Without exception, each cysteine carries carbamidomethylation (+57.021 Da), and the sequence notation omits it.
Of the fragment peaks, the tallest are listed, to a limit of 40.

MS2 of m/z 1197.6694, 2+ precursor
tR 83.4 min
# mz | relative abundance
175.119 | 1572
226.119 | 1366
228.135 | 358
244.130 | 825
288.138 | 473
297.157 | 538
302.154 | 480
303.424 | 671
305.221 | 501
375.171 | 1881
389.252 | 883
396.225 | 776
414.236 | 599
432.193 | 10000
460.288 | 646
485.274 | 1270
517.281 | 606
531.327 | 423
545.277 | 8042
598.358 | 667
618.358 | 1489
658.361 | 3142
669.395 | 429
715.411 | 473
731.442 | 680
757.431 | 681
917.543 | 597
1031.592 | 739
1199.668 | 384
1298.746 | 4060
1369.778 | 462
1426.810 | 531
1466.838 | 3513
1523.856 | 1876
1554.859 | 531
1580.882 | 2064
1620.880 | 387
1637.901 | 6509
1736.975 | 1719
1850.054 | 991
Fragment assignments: {"175.12": "y1", "226.12": "b2-H2O", "228.14": "int(IN)", "244.13": "b2", "288.14": "int(VMG)", "302.15": "int(MGI)", "375.17": "b3", "389.25": "y3", "414.24": "int(INSV)", "432.19": "b4", "460.29": "y4", "517.28": "a5", "531.33": "y5", "545.28": "b5", "618.36": "y6", "658.36": "b6", "731.44": "y7", "757.43": "b7", "917.54": "y9", "1031.59": "y10", "1298.75": "y13", "1369.78": "y14", "1466.84": "y15", "1523.86": "y16", "1580.88": "y17", "1620.88": "y18-NH3", "1637.90": "y18", "1736.98": "y19", "1850.05": "y20"}
Peptide call: [+43.0058]-TVMGILVGGGPAPGINSVISAATIR 90%
Monoisotopic mass: 2393.3101 Da; Error: +5.9 ppm; Intensity explained: 89%; Backbone bonds with an ion: 19 of 24; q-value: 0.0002; From protein: Pyrophosphate--fructose 6-phosphate 1-phosphotransferase (pfkA, A0A0S4KQS3); Organism: Candidatus Nitrospira; Precursor neutral mass: 2393.324 Da; Order taken from the database: T1-V2, P13-I15, S17-V18, T23-I24

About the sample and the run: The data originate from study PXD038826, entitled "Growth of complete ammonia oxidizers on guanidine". Organism of origin: Candidatus Nitrospira inopinata. The sample was digested using trypsin. The spectra come from Q Exactive HF, and fragmentation was by HCD.